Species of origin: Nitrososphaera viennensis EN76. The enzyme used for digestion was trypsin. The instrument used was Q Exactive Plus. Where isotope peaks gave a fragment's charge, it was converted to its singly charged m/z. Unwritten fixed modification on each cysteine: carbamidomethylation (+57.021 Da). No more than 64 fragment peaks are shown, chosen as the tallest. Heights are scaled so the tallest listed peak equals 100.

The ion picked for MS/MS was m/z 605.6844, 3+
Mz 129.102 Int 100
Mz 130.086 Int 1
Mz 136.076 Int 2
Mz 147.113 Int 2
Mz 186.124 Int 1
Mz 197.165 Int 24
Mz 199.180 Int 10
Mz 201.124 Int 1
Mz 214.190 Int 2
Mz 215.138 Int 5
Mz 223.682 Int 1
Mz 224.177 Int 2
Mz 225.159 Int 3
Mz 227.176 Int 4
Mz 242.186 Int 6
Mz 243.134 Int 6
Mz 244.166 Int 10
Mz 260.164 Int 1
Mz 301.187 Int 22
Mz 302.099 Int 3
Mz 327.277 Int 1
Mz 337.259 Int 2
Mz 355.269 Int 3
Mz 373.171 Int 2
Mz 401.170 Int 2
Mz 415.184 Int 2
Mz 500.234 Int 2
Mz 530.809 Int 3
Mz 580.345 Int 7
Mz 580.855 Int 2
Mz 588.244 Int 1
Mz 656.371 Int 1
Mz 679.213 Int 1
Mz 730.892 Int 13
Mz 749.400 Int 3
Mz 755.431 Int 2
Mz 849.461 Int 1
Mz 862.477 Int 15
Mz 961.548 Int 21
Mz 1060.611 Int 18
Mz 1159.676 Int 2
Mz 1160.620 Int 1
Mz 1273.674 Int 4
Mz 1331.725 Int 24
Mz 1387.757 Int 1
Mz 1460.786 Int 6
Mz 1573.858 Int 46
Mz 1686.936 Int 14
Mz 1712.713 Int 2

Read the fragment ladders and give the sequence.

The neutral mass is 1814.031 Da for the 3+ precursor at m/z 605.6844.

The y ions, taken from the C-terminus, build up from water plus a proton (19.018):
y1 147.113: +128.095 = K
y2 244.166: +97.053 = P
y3 301.187: +57.021 = G
y 749.400: +448.213 = unidentified residues
y 862.477: +113.077 = L/I
y 961.548: +99.071 = V
y 1060.611: +99.063 = V
y 1159.676: +99.065 = V
y 1331.725: +172.049 = maybe D + G; order not shown
y 1460.786: +129.061 = E
y 1573.858: +113.072 = L/I
y 1686.936: +113.078 = L/I
Beyond the last y ion, up to the whole peptide (MH+): 128.10 = K

We read the b series from the N-terminus, starting from a proton (1.007):
b2 242.186: +241.179 = maybe K + L/I; order not shown
b3 355.269: +113.083 = L/I
b 656.371: +301.102 = maybe D + W; order not shown
b 755.431: +99.060 = V

Partial sequence: KLLE[gap 172.049]VVVL[gap 448.213]GPK. Read L as L or I.

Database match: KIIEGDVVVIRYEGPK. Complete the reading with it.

GD accounts for the 172.049 gap (calc. 172.048).
RYE accounts for the 448.213 gap (calc. 448.207).
The whole peptide comes to 1814.030 Da, against 1814.031 measured.

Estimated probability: 0.99
What each peak is: y1-H2O = 129.102; y1-NH3 = 130.086; Y immonium = 136.076; y1 = 147.113; int. II-CO = 199.180; a2 = 214.190; int. IE-CO = 215.138; b2-H2O = 224.177; b2-NH3 = 225.159; int. II = 227.176; b2 = 242.186; int. IE = 243.134; y2 = 244.166; y3 = 301.187; int. EGD = 302.099; a3 = 327.277; b3-H2O = 337.259; b3 = 355.269; int. EGDV = 401.170; int. IEGD = 415.184; y9++ = 530.809; y10++ = 580.345; b6 = 656.371; y13++ = 730.892; y6 = 749.400; b7 = 755.431; y7 = 862.477; y8 = 961.548; y9 = 1060.611; y10 = 1159.676; y12 = 1331.725; y13 = 1460.786; y14 = 1573.858; y15 = 1686.936